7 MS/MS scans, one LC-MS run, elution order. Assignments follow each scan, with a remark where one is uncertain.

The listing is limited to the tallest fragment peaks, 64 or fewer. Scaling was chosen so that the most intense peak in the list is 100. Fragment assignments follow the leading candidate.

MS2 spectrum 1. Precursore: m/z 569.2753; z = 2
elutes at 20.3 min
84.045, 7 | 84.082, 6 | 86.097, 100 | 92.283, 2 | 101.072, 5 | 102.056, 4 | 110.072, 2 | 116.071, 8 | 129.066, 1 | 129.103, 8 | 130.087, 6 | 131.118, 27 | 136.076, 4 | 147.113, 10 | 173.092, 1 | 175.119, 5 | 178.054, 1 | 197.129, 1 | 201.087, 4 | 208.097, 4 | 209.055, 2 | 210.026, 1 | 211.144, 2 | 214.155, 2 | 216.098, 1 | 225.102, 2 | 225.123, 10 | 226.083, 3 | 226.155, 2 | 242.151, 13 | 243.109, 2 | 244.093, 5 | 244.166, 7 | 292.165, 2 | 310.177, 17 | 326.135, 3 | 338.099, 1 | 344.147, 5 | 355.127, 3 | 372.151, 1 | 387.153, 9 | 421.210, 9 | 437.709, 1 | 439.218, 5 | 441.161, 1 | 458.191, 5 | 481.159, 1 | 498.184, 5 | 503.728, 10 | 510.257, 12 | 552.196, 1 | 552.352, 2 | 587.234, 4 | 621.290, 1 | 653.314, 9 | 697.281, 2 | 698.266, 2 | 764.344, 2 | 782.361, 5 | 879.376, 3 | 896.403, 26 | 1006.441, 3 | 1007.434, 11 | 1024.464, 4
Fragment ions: [(147.113, "y1"), (310.177, "y2"), (439.218, "y3"), (510.257, "y4"), (653.314, "y5"), (782.361, "y6"), (896.403, "y7"), (1024.464, "y8"), (242.151, "b2"), (129.103, "y1-18"), (130.087, "y1-17"), (292.165, "y2-18"), (421.210, "y3-18"), (764.344, "y6-18"), (879.376, "y7-17"), (1006.441, "y8-18"), (1007.434, "y8-17"), (503.728, "y8-18^2"), (225.123, "b2-17"), (214.155, "a2"), (173.092, "int AE-28"), (201.087, "int AE"), (216.098, "int NE-28"), (226.083, "int NE-18"), (243.109, "int QN"), (244.093, "int NE"), (326.135, "int EE[Methyl]A-18"), (344.147, "int EE[Methyl]A"), (372.151, "int QNE"), (387.153, "int NEE[Methyl]"), (458.191, "int NEE[Methyl]A"), (84.045, "imm(E-18)"), (84.082, "imm(K-17)"), (86.097, "imm(L/I)"), (101.072, "imm(Q)"), (102.056, "imm(E)"), (136.076, "imm(Y)")]
Interpretation: IQNEE[Methyl]AEYK
Chance of being right: 0.75
Could also be: IQNE[Methyl]EAEYK (0.15)
Localization is not certain.

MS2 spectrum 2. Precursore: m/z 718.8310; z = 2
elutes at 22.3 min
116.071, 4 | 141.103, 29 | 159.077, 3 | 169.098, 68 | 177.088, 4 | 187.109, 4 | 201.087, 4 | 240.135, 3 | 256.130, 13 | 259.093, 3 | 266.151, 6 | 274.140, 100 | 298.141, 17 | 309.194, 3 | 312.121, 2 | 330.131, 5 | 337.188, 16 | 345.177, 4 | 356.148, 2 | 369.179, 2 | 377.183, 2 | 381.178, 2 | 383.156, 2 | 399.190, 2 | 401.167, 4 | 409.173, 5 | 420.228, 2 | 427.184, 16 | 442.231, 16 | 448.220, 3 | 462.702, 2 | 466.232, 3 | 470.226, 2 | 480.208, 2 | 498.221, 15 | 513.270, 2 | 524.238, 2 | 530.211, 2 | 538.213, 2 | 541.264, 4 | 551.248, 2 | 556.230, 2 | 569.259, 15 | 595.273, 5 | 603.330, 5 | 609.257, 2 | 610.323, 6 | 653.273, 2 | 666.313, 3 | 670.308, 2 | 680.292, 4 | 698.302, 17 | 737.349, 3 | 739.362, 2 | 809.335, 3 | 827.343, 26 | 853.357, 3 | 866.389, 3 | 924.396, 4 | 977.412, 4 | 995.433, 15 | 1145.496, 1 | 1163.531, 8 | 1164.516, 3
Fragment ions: [(177.088, "y2"), (274.140, "y3"), (345.177, "y4"), (442.231, "y5"), (513.270, "y6"), (610.323, "y7"), (739.362, "y8"), (169.098, "b2"), (298.141, "b3"), (427.184, "b4"), (498.221, "b5"), (569.259, "b6"), (698.302, "b7"), (827.343, "b8"), (924.396, "b9"), (995.433, "b10"), (1163.531, "b12"), (159.077, "y2-18"), (256.130, "y3-18"), (409.173, "b4-18"), (480.208, "b5-18"), (551.248, "b6-18"), (680.292, "b7-18"), (809.335, "b8-18"), (141.103, "a2"), (399.190, "a4"), (470.226, "a5"), (541.264, "a6"), (670.308, "a7"), (201.087, "int AE"), (240.135, "int APA"), (259.093, "int EE"), (266.151, "int PAP"), (312.121, "int AEE-18"), (330.131, "int AEE"), (337.188, "int PAPA"), (356.148, "int EEP"), (401.167, "int AEEA")]
Interpretation: PAEEAAEEPAPAPAS
Chance of being right: 0.99
Calculated mass: 1435.6467 Da; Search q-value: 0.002; Residues whose order the peaks leave open: P1-A2, A14-S15

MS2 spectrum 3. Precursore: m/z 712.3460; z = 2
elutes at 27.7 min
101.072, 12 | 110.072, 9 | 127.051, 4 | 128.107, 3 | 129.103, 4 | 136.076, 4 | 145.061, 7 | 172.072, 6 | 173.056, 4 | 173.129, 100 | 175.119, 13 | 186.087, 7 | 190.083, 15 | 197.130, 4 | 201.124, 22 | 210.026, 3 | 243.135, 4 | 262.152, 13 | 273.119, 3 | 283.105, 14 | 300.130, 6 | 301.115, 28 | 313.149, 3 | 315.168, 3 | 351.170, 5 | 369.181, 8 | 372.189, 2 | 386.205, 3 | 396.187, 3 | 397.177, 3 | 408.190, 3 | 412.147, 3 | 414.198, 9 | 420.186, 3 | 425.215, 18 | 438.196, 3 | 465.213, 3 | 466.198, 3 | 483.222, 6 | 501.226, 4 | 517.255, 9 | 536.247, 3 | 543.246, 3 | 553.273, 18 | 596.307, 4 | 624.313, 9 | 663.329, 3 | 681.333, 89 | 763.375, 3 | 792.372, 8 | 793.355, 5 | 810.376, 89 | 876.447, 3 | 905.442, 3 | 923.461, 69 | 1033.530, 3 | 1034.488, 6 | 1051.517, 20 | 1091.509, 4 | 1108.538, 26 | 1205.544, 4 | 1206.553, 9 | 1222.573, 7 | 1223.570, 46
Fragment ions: [(175.119, "y1"), (262.152, "y2"), (425.215, "y3"), (553.273, "y4"), (624.313, "y5"), (681.333, "y6"), (810.376, "y7"), (923.461, "y8"), (1051.517, "y9"), (1108.538, "y10"), (1223.570, "y11"), (201.124, "b2"), (408.190, "y3-17"), (536.247, "y4-17"), (663.329, "y6-18"), (792.372, "y7-18"), (793.355, "y7-17"), (397.177, "y7-17^2"), (905.442, "y8-18"), (1034.488, "y9-17"), (517.255, "y9-18^2"), (1091.509, "y10-17"), (483.222, "b5-18"), (596.307, "b6-18"), (173.129, "a2"), (145.061, "int N[Deamidated]G-28"), (173.056, "int N[Deamidated]G"), (186.087, "int GQ"), (243.135, "int LE"), (301.115, "int N[Deamidated]GQ"), (414.198, "int LN[Deamidated]GQ"), (420.186, "int GAQY"), (101.072, "imm(Q)"), (136.076, "imm(Y)")]
Interpretation: SLN[Deamidated]GQLEGAQYSR
Chance of being right: 0.90
Calculated mass: 1422.6739 Da; Residues whose order the peaks leave open: S1-L2

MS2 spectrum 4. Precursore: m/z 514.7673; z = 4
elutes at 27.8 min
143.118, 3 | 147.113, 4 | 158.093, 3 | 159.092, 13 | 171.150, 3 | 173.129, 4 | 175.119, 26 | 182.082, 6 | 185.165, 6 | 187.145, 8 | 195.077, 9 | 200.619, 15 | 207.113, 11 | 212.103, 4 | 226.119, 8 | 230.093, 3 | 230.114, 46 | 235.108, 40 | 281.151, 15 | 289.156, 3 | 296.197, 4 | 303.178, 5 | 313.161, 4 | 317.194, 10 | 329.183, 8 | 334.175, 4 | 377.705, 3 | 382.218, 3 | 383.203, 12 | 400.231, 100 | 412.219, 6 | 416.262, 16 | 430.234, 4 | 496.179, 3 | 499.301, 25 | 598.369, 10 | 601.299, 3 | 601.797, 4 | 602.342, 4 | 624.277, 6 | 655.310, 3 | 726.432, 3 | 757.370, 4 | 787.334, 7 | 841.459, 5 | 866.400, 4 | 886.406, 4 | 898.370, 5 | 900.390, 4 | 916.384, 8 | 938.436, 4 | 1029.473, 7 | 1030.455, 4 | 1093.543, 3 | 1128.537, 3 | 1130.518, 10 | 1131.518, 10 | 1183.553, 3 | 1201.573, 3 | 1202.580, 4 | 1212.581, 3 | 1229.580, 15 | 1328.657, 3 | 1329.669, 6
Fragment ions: [(175.119, "y1"), (303.178, "y2"), (400.231, "y3"), (200.619, "y3^2"), (499.301, "y4"), (598.369, "y5"), (726.432, "y7"), (841.459, "y8"), (1093.543, "y10"), (757.370, "y13^2"), (230.114, "b2"), (329.183, "b3"), (430.234, "b4"), (158.093, "y1-17"), (382.218, "y3-18"), (383.203, "y3-17"), (212.103, "b2-18"), (412.219, "b4-18"), (226.119, "int PQ"), (296.197, "int VVP")]
Interpretation: TQVTIEYKHDN[Deamidated]GAVVPQR
Chance of being right: 0.98
Calculated mass: 2055.0385 Da; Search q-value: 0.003; Residues whose order the peaks leave open: T1-Q2, E6-K8, H9-D10, G12-A13

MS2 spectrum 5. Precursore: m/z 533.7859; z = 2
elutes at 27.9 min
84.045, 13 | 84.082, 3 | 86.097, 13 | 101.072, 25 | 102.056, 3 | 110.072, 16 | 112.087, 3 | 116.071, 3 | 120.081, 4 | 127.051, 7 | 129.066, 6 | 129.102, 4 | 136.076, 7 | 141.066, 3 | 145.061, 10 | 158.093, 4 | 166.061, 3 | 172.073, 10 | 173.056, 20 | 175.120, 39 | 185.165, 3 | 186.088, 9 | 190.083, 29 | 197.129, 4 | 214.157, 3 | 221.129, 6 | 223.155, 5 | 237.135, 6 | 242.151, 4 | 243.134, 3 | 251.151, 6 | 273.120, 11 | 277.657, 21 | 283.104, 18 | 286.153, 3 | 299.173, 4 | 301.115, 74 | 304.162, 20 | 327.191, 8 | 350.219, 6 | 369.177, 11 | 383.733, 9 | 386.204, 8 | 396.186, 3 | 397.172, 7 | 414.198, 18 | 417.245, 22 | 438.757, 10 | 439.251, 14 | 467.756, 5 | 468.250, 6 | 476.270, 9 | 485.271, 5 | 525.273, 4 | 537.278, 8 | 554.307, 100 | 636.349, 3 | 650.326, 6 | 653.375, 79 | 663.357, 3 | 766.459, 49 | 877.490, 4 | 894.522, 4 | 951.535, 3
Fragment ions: [(175.120, "y1"), (304.162, "y2"), (417.245, "y3"), (554.307, "y4"), (277.657, "y4^2"), (653.375, "y5"), (327.191, "y5^2"), (766.459, "y6"), (383.733, "y6^2"), (894.522, "y7"), (951.535, "y8"), (476.270, "y8^2"), (173.056, "b2"), (301.115, "b3"), (414.198, "b4"), (650.326, "b6"), (158.093, "y1-17"), (286.153, "y2-18"), (537.278, "y4-17"), (636.349, "y5-17"), (877.490, "y7-17"), (438.757, "y7-18^2"), (439.251, "y7-17^2"), (467.756, "y8-17^2"), (283.104, "b3-18"), (396.186, "b4-18"), (397.172, "b4-17"), (145.061, "a2"), (273.120, "a3"), (386.204, "a4"), (525.273, "parent-17^2"), (186.088, "int GQ"), (214.157, "int QL-28"), (223.155, "int HI-28"), (237.135, "int VH"), (242.151, "int QL"), (243.134, "int IE"), (251.151, "int HI"), (299.173, "int GQL"), (350.219, "int LVH"), (84.045, "imm(E-18)"), (86.097, "imm(L/I)"), (101.072, "imm(Q)"), (102.056, "imm(E)"), (110.072, "imm(H)"), (112.087, "imm(R-17)")]
Interpretation: N[Deamidated]GQLVHIER
Chance of being right: 0.99
Calculated mass: 1065.5567 Da; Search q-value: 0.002; Residues whose order the peaks leave open: none

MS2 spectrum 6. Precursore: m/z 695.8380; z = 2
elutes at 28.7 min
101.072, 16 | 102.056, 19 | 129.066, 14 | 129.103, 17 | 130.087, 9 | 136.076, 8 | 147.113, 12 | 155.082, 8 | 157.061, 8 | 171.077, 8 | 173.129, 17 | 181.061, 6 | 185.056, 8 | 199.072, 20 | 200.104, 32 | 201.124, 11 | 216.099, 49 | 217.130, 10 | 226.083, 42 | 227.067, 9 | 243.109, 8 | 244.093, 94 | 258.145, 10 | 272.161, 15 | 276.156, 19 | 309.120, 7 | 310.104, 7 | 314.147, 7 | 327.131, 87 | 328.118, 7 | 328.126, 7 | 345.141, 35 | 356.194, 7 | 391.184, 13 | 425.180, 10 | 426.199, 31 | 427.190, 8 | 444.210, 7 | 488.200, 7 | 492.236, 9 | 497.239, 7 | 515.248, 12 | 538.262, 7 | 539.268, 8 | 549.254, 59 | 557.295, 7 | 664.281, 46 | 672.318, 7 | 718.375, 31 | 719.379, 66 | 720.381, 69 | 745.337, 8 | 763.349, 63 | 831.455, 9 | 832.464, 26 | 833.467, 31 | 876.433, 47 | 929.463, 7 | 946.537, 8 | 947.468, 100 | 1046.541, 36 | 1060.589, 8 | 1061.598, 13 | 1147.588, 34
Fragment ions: [(147.113, "y1"), (276.156, "y2"), (391.184, "y3"), (492.236, "y4"), (549.254, "y5"), (664.281, "y6"), (763.349, "y7"), (876.433, "y8"), (947.468, "y9"), (1046.541, "y10"), (1147.588, "y11"), (244.093, "b2"), (345.141, "b3"), (444.210, "b4"), (515.248, "b5"), (129.103, "y1-18"), (130.087, "y1-17"), (258.145, "y2-18"), (745.337, "y7-18"), (929.463, "y9-18"), (226.083, "b2-18"), (227.067, "b2-17"), (327.131, "b3-18"), (328.118, "b3-17"), (426.199, "b4-18"), (497.239, "b5-18"), (216.099, "a2"), (173.129, "int TV-28"), (201.124, "int TV"), (272.161, "int TVA"), (102.056, "imm(E)")]
Interpretation: NETVAIVN[Deamidated]GTDEK
Chance of being right: 0.99
Calculated mass: 1389.6624 Da; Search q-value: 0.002; Residues whose order the peaks leave open: N1-E2

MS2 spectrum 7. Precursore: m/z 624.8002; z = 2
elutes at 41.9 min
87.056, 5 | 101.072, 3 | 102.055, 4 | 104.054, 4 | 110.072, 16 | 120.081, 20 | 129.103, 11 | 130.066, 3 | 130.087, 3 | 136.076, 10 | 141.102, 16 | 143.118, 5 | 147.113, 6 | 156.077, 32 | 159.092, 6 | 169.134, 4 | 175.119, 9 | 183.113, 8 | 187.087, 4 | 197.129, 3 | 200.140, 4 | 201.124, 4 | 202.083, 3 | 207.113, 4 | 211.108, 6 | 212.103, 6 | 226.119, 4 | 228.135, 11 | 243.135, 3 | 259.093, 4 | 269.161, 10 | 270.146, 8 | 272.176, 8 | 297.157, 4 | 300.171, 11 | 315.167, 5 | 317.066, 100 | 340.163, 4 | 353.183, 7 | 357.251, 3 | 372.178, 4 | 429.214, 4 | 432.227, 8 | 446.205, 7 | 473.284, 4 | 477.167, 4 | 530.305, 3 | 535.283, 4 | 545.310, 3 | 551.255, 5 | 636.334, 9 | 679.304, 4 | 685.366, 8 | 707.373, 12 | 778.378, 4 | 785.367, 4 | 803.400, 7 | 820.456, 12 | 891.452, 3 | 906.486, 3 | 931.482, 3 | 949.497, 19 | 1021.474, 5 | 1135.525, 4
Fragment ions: [(156.077, "y1"), (269.161, "y2"), (432.227, "y3"), (545.310, "y4"), (803.400, "y6"), (1021.474, "y8"), (228.135, "b2"), (315.167, "b3"), (446.205, "b4"), (211.108, "b2-17"), (297.157, "b3-18"), (200.140, "a2"), (372.178, "int EEI"), (477.167, "int SMEE"), (87.056, "imm(N)"), (102.055, "imm(E)"), (104.054, "imm(M)"), (110.072, "imm(H)"), (136.076, "imm(Y)")]
Interpretation: INSMEEIYLH
Chance of being right: 0.99
Calculated mass: 1247.5856 Da; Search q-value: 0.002; Peptide ends: one end was not made by the enzyme; Residues whose order the peaks leave open: I1-N2

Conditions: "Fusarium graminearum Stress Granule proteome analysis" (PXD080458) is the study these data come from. The biological material was derived from Fusarium graminearum. Enzyme used for proteolysis: trypsin. Acquired on Q Exactive.